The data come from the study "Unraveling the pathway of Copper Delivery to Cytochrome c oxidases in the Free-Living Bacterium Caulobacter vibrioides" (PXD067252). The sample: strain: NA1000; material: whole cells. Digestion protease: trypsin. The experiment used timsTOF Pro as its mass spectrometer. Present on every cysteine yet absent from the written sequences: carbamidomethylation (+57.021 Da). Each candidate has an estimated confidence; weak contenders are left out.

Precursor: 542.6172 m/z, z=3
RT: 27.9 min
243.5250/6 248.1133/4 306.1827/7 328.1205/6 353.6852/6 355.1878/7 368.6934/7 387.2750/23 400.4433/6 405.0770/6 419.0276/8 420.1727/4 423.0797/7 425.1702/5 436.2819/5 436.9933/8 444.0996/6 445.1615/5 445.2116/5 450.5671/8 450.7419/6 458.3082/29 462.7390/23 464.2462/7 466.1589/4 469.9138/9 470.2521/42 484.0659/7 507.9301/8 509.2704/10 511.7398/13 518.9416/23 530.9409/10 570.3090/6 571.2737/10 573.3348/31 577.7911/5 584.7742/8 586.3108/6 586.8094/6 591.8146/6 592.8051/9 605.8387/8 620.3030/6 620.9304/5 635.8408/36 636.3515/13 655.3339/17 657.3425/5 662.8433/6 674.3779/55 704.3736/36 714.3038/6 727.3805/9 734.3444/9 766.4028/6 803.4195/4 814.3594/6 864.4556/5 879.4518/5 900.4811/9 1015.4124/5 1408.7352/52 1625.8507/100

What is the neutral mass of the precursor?
1624.830 Da, i.e. (m/z − 1.00728) × 3.

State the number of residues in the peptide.
14 residues in total.

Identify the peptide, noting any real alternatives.
AFHVRDPETDALVR
Conf.: firm
Alternative assignments: none found

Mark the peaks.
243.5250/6 [n/a] 248.1133/4 [n/a] 306.1827/7 [n/a] 328.1205/6 [n/a] 353.6852/6 [n/a] 355.1878/7 [n/a] 368.6934/7 [n/a] 387.2750/23 [y3] 400.4433/6 [n/a] 405.0770/6 [n/a] 419.0276/8 [n/a] 420.1727/4 [n/a] 423.0797/7 [n/a] 425.1702/5 [n/a] 436.2819/5 [n/a] 436.9933/8 [n/a] 444.0996/6 [n/a] 445.1615/5 [n/a] 445.2116/5 [n/a] 450.5671/8 [n/a] 450.7419/6 [y8 2+] 458.3082/29 [y4] 462.7390/23 [n/a] 464.2462/7 [n/a] 466.1589/4 [n/a] 469.9138/9 [y12 3+] 470.2521/42 [n/a] 484.0659/7 [n/a] 507.9301/8 [n/a] 509.2704/10 [n/a] 511.7398/13 [n/a] 518.9416/23 [y13 3+] 530.9409/10 [n/a] 570.3090/6 [n/a] 571.2737/10 [n/a] 573.3348/31 [y5] 577.7911/5 [y10-NH3 2+] 584.7742/8 [b10 2+] 586.3108/6 [y10 2+] 586.8094/6 [y10 2+ 13C] 591.8146/6 [n/a] 592.8051/9 [n/a] 605.8387/8 [n/a] 620.3030/6 [b11 2+] 620.9304/5 [n/a] 635.8408/36 [y11 2+] 636.3515/13 [n/a] 655.3339/17 [n/a] 657.3425/5 [n/a] 662.8433/6 [n/a] 674.3779/55 [y6] 704.3736/36 [y12 2+] 714.3038/6 [n/a] 727.3805/9 [n/a] 734.3444/9 [n/a] 766.4028/6 [n/a] 803.4195/4 [y7] 814.3594/6 [n/a] 864.4556/5 [n/a] 879.4518/5 [n/a] 900.4811/9 [y8] 1015.4124/5 [n/a] 1408.7352/52 [n/a] 1625.8507/100 [parent]